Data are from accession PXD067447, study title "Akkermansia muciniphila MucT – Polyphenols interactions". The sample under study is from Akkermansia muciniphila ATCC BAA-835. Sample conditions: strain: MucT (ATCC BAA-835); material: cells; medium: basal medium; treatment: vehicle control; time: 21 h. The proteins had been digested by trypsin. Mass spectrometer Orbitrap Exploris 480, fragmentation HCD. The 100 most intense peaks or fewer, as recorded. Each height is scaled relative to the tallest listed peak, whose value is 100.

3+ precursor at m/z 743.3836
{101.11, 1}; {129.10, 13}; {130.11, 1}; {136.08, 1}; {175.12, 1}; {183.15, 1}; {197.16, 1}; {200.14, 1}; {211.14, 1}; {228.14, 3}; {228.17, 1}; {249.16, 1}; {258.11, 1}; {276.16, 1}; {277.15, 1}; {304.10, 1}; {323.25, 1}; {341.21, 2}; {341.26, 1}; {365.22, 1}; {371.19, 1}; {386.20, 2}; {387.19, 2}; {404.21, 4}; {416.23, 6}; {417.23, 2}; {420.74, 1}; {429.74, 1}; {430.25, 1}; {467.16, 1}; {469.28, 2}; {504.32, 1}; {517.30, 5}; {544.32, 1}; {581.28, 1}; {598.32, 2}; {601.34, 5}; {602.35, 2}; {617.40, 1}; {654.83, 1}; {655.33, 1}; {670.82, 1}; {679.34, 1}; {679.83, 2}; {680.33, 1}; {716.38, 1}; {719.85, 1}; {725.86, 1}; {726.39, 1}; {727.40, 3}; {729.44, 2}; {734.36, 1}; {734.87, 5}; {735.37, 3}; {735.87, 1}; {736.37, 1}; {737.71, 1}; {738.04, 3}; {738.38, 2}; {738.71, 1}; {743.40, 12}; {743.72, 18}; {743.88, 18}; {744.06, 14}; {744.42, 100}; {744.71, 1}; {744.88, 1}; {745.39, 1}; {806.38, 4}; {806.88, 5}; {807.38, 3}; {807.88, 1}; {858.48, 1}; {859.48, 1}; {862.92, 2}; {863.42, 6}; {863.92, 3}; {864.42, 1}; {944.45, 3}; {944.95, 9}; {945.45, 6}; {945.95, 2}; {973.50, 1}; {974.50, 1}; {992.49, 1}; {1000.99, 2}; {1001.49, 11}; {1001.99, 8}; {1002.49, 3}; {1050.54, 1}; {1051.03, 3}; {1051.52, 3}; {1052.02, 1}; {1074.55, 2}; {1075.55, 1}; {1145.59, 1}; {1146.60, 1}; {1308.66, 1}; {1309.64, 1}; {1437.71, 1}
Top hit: KVIYLC[Propionamide]EYATDEKGKPSGR 0.90
Formula: C98H158N26O31S | Explained intensity: 20% | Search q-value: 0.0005 | Protein match: Putative ATP/GTP-binding protein (Amuc_0066, B2ULC2) | Neutral mass: 2227.129 Da
Fragment matches: 101.11 (a1); 136.08 (imm(Y)); 175.12 (y1); 211.14 (b2-NH3); 228.17 (b2); 323.25 (b3-H2O); 341.26 (b3); 365.22 (y7²⁺); 416.23 (y4); 417.23 (y4 isotope); 420.74 (y8-H2O²⁺); 429.74 (y8²⁺); 430.25 (y8²⁺ isotope); 467.16 (internal C[Propionamide]EY); 504.32 (b4); 544.32 (y5); 601.34 (y6); 602.35 (y6 isotope); 617.40 (b5); 654.83 (y12²⁺); 655.33 (y12²⁺ isotope); 729.44 (y7); 737.71 (p-NH3³⁺); 738.04 (p-NH3³⁺ isotope); 738.38 (p-NH3³⁺ 2nd isotope); 738.71 (p-NH3³⁺ 3rd isotope); 806.38 (y14²⁺); 806.88 (y14²⁺ isotope); 807.38 (y14²⁺ 2nd isotope); 807.88 (y14²⁺ 3rd isotope); 858.48 (y8); 859.48 (y8 isotope); 862.92 (y15²⁺); 944.45 (y16²⁺); 973.50 (y9); 974.50 (y9 isotope); 992.49 (y17-NH3²⁺); 1000.99 (y17²⁺); 1074.55 (y10); 1075.55 (y10 isotope); 1145.59 (y11); 1146.60 (y11 isotope); 1308.66 (y12); 1437.71 (y13)